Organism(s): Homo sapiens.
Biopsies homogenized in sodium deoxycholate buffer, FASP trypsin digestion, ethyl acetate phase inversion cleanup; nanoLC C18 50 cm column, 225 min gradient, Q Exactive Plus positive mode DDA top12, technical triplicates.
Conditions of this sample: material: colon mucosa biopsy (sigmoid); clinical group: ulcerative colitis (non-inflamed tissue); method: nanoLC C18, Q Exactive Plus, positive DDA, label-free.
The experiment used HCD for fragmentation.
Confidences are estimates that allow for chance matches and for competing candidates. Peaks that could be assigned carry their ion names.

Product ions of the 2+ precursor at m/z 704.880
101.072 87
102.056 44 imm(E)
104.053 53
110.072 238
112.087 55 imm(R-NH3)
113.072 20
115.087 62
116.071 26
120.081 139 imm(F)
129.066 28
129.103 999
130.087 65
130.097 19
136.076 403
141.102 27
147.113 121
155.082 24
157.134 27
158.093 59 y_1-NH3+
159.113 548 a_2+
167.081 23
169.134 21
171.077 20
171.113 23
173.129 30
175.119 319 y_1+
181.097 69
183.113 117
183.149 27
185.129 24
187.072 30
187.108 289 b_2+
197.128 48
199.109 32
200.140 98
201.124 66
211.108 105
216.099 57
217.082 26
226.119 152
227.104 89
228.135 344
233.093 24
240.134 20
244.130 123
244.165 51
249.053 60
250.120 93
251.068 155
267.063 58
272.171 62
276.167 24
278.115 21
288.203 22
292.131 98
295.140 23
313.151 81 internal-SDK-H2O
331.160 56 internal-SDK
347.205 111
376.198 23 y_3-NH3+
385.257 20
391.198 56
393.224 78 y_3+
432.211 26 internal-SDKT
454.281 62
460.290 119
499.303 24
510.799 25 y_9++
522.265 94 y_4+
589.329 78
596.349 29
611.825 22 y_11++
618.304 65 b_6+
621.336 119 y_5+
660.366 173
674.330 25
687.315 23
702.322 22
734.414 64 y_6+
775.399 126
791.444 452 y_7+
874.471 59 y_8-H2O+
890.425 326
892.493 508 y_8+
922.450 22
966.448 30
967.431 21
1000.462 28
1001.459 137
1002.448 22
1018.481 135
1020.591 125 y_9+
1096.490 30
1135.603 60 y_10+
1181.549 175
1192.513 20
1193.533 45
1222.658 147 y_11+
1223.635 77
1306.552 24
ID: SVSDKTGLVEFAR (0.99)
Source protein: Bifunctional purine biosynthesis protein ATIC (ATIC, P31939)
Species: Homo sapiens
Precursor neutral mass: 1407.745 Da